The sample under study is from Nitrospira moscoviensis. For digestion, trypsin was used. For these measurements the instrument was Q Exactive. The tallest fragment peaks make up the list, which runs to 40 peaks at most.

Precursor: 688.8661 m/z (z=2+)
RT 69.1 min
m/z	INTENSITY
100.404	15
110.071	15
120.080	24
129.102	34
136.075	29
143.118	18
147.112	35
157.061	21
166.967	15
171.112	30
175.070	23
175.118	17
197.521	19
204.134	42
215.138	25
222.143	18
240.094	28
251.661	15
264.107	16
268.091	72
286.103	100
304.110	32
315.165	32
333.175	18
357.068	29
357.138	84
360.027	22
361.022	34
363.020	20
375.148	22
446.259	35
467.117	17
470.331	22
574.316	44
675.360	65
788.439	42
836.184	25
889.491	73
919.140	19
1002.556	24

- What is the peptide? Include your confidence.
  DSTALTLTGALEGK
Posterior probability: 99%

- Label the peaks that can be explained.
  129.102 y1-H2O | 147.112 y1 | 175.070 a2 | 204.134 y2 | 215.138 LT internal | 286.103 b3-H2O | 304.110 b3 | 315.165 y3-H2O | 333.175 y3 | 357.138 b4-H2O | 375.148 b4 | 446.259 y4 | 574.316 y6 | 675.360 y7 | 788.439 y8 | 889.491 y9

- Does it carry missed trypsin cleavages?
  Zero.

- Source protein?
  4-hydroxy-tetrahydrodipicolinate reductase (dapB, A0A0K2G7A9), residues 23 to 36.

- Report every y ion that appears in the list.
  y1, y2, y3, y4, y6, y7, y8 and y9.